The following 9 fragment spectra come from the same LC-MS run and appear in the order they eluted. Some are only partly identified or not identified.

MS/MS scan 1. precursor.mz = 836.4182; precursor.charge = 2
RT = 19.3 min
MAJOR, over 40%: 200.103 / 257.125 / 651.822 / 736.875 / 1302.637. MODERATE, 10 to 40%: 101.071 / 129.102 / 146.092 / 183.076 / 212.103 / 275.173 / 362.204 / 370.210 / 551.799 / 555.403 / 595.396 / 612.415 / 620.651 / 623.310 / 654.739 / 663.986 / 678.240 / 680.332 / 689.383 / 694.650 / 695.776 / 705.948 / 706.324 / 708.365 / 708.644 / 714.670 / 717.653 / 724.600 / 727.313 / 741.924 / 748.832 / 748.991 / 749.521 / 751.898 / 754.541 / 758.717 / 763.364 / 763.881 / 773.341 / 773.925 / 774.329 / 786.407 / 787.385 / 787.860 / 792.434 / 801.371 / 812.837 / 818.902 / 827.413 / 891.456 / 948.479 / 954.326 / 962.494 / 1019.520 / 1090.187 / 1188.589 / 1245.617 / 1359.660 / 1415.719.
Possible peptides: {"AQIGGPEAGKSE(cam)QSGAK": "moderate, 70%"}
Ions assigned:
imm(Q): 101.07
y1-H2O+: 129.10
b2-NH3+: 183.08
b2+: 200.10
internal GGP: 212.10
y3+: 275.17
y4+: 362.20
b4+: 370.21
y12++: 623.31
y13++: 651.82
y14++: 680.33
y15++: 736.88
y7+: 763.36
precursor-H2O++: 827.41
y8+: 891.46
y9+: 948.48
y10+: 1019.52
y12+: 1245.62
y13+: 1302.64
y14+: 1359.66

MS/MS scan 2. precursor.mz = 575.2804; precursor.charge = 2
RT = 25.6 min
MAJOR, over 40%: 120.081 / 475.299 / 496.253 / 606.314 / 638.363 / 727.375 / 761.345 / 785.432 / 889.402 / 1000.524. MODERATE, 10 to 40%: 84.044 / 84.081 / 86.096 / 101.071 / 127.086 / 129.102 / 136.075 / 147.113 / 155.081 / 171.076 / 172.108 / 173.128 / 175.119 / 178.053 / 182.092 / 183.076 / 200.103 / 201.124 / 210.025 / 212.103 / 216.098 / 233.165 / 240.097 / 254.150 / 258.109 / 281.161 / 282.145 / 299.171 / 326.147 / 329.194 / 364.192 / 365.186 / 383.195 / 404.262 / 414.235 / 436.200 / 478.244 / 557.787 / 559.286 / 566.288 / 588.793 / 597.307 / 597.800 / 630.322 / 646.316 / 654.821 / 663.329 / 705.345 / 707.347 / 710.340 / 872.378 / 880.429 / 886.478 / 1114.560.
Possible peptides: {"LFQDSTE(cam)PR": "very low, 35%"}
Ions assigned:
imm(Q-NH3): 84.04
imm(L/I): 86.10
imm(Q): 101.07
imm(F): 120.08
y1+: 175.12
a2+: 233.17
y7-H2O++: 436.20
y4+: 559.29
y5+: 646.32
y6+: 761.35
y7-NH3+: 872.38
y7+: 889.40

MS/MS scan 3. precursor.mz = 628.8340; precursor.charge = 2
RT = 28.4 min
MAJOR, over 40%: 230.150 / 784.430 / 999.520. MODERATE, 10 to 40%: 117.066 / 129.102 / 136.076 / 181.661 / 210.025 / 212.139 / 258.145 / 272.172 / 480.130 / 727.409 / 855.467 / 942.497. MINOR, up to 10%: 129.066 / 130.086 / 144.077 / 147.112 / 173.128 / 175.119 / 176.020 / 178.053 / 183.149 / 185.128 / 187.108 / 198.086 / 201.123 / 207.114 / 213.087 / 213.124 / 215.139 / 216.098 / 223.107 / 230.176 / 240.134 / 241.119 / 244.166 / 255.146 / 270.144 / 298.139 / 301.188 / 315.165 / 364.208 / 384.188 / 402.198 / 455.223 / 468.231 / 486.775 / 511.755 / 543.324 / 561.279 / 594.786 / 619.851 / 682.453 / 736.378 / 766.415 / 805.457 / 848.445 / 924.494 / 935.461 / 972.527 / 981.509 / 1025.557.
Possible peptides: {"(cam)-SLGSAGPSGTLPR": "low, 55%"}
Ions assigned:
a1+: 117.07
internal AG: 129.07
y1+: 175.12
internal GSA-H2O: 198.09
internal TL: 215.14
internal GSA: 216.10
a2+: 230.15
b2-H2O+: 240.13
y2-NH3+: 255.15
b2+: 258.15
y2+: 272.17
b3+: 315.17
y7++: 364.21
b4-H2O+: 384.19
b4+: 402.20
b5-H2O+: 455.22
y5+: 543.32
y7+: 727.41
y8-H2O+: 766.42
y8+: 784.43
y9+: 855.47
y10-H2O+: 924.49
y10+: 942.50
y11-H2O+: 981.51
y11+: 999.52

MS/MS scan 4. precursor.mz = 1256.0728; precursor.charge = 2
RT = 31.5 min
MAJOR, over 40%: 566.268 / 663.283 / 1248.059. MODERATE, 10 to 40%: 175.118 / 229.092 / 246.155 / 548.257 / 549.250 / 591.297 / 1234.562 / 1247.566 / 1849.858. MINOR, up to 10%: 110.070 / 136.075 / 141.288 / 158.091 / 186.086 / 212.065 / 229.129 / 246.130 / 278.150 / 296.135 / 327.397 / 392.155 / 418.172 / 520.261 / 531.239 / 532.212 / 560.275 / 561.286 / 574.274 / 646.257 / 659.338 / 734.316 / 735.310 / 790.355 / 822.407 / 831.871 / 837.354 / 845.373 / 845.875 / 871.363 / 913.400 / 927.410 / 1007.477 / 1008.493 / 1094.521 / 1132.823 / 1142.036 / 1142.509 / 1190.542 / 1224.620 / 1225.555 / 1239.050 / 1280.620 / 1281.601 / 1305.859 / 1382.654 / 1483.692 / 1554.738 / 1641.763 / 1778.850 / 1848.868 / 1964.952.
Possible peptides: {"NNYRN(deam)AHSATTWSGQYVGGAEAR": "low, 60%", "NNYR(cit)NAHSATTWSGQYVGGAEAR": "very low, 10%", "NNYRNAHSATTWSGQ(deam)YVGGAEAR": "very low, 10%"}
The doubt is over which residue is modified.
Ions assigned, taking the likeliest candidate:
imm(H): 110.07
imm(Y): 136.08
y1-NH3+: 158.09
y1+: 175.12
internal GQ: 186.09
b2-NH3+: 212.07
b2+: 229.09
y2-NH3+: 229.13
y2+: 246.16
internal AHS: 296.14
b3+: 392.16
a4+: 520.26
b4-NH3+: 531.24
b4+: 548.26
y6+: 560.28
b5-NH3+: 646.26
y7+: 659.34
b5+: 663.28
b6+: 734.32
y8+: 822.41
b15++: 845.37
y10+: 1007.48
y11+: 1094.52
y21++: 1142.04
y22-NH3++: 1190.54
precursor-NH3++: 1247.57
precursor-NH3++ iso1: 1248.06
y12+: 1280.62
y18+: 1848.87

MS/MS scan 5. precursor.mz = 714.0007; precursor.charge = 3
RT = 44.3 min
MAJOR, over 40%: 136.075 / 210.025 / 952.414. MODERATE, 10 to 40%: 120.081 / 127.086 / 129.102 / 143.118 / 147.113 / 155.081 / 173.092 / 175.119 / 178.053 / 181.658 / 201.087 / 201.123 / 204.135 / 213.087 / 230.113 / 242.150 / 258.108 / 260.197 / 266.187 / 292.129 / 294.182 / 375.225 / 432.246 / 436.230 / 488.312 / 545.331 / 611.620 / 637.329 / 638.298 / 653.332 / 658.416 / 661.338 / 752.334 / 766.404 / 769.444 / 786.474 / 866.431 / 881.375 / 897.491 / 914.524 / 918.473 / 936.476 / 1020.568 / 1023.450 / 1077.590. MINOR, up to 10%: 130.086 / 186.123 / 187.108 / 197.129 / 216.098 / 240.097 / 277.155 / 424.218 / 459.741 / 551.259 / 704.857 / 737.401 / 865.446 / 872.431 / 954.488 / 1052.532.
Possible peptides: {"GPP(ox)GVSAALSTYAAENSDNFR": "moderate, 70%"}
Ions assigned:
imm(F): 120.08
a2+: 127.09
imm(Y): 136.08
b2+: 155.08
y1+: 175.12
internal SAA: 230.11
b5+: 424.22
y3+: 436.23
y4+: 551.26
b8+: 653.33
y6+: 752.33
b9+: 766.40
y7+: 881.38
b11-H2O+: 936.48
y8+: 952.41
b11+: 954.49
y9+: 1023.45

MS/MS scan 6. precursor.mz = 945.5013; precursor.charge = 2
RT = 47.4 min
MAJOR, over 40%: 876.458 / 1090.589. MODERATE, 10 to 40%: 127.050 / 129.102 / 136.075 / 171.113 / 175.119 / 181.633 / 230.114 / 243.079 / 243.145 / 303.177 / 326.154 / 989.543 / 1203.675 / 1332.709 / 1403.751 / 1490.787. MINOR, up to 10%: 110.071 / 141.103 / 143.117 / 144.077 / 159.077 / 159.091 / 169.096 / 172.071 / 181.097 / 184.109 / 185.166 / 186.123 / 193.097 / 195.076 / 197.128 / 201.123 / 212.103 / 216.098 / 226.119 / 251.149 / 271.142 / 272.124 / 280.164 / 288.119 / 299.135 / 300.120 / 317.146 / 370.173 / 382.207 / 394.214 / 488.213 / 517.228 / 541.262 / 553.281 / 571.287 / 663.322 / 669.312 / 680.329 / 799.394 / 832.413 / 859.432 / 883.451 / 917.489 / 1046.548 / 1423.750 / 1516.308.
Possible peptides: {"AVTQSAEITIPVTFE(cam)AR": "low, 50%"}
Ions assigned:
a2+: 143.12
internal SA: 159.08
b2+: 171.11
y1+: 175.12
internal PV: 197.13
internal VT: 201.12
internal TQ-H2O: 212.10
internal QS: 216.10
internal TQ: 230.11
internal SAE: 288.12
internal TQS-H2O: 299.14
internal TQS: 317.15
b4-H2O+: 382.21
b6-NH3+: 541.26
y5+: 680.33
y7-NH3+: 859.43
y7+: 876.46
b9-H2O+: 883.45
y8+: 989.54
y9+: 1090.59
y10+: 1203.68
y11+: 1332.71
y12+: 1403.75
y13+: 1490.79

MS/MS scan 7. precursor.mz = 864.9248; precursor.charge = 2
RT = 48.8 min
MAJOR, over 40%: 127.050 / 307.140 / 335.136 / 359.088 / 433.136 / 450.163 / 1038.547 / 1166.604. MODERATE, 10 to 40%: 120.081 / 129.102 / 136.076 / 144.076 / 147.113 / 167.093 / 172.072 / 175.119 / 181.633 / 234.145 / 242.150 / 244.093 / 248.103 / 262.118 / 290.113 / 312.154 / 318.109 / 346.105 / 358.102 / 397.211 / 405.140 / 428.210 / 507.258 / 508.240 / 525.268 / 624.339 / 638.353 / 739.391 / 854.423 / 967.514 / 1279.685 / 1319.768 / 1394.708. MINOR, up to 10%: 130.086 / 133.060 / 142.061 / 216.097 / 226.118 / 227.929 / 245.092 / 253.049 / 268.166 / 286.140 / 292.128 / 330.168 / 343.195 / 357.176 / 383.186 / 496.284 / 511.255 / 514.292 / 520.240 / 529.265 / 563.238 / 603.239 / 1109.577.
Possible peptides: {"(cam)-NYDIGAALDTIQYSK": "low, 60%"}
Ions assigned:
y1-H2O+: 129.10
y1-NH3+: 130.09
imm(Y): 136.08
a1+: 144.08
y1+: 147.11
b1+: 172.07
y2+: 234.15
internal IQ: 242.15
internal DIG: 286.14
internal QY: 292.13
a2+: 307.14
internal LDT-H2O: 312.15
b2-NH3+: 318.11
internal LDT: 330.17
b2+: 335.14
internal TIQ: 343.20
internal DIGA: 357.18
y3+: 397.21
b3-NH3+: 433.14
b3+: 450.16
y4-H2O+: 507.26
y4-NH3+: 508.24
y9-NH3++: 511.26
y4+: 525.27
b4+: 563.24
b5-NH3+: 603.24
y5+: 638.35
y6+: 739.39
y7+: 854.42
y8+: 967.51
y9+: 1038.55
y10+: 1109.58
y11+: 1166.60
y12+: 1279.69
y13+: 1394.71

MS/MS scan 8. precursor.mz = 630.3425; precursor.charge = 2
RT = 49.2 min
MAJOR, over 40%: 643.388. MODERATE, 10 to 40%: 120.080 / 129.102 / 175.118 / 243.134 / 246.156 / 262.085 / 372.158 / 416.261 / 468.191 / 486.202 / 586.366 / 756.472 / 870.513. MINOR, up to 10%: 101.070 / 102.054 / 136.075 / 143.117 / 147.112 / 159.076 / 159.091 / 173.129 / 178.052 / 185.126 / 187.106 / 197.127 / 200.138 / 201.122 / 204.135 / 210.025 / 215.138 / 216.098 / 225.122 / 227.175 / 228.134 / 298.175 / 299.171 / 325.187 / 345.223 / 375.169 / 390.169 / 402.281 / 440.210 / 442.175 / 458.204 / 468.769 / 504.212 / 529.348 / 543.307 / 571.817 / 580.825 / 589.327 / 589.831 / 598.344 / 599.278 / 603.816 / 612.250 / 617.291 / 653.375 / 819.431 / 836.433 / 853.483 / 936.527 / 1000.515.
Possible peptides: {"(fo)-TLM(ox)NLGGLAVAR": "low, 60%", "T(fo)LM(ox)NLGGLAVAR": "very low, 20%"}
The doubt is over which residue is modified.
Ions assigned, taking the likeliest candidate:
a1+: 102.05
y1+: 175.12
internal LA: 185.13
internal NL-CO: 200.14
a2+: 215.14
b2-H2O+: 225.12
internal NL: 228.13
b2+: 243.13
y2+: 246.16
internal M(ox)N: 262.09
internal GGLA: 299.17
y3+: 345.22
b3-H2O+: 372.16
internal LM(ox)N: 375.17
b3+: 390.17
y4+: 416.26
b4-CH4SO+: 440.21
b4-H2O+: 486.20
b4+: 504.21
y5+: 529.35
y6+: 586.37
precursor-CH4SO++: 598.34
b5+: 617.29
y7+: 643.39
y8+: 756.47
y9-NH3+: 853.48
y9+: 870.51
y10-NH3+: 1000.52

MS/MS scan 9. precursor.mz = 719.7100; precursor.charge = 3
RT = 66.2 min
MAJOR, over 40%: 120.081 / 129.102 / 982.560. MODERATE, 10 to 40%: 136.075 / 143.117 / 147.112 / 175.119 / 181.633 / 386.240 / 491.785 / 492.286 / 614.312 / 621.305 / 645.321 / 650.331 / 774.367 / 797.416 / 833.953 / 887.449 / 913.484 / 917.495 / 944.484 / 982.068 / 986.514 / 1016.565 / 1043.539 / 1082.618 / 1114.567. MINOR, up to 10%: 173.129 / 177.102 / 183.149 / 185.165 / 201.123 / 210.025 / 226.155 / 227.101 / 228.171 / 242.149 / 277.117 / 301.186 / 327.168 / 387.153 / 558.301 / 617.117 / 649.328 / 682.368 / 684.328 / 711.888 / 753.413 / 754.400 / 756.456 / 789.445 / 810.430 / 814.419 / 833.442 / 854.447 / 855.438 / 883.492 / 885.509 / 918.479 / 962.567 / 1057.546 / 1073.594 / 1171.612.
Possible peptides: {"LAGGNDVGIFVAGVLED(cam)SPAAK": "moderate, 70%"}
Ions assigned:
imm(F): 120.08
y1-H2O+: 129.10
y1+: 147.11
y2-NH3+: 201.12
b3+: 242.15
internal SPAA: 327.17
y4+: 386.24
y6+: 645.32
b8+: 684.33
y7+: 774.37
b9+: 797.42
y8+: 887.45
b10+: 944.48
y9+: 986.51
b11+: 1043.54
b13+: 1171.61

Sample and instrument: Derived from Mus musculus. Experimental condition: material: keratinocytes; genotype: Cre-inducible TurboID-MAP3K1 transgenic. The peptides come from proteins digested with trypsin. The spectra come from Orbitrap Eclipse, and fragmentation was by HCD.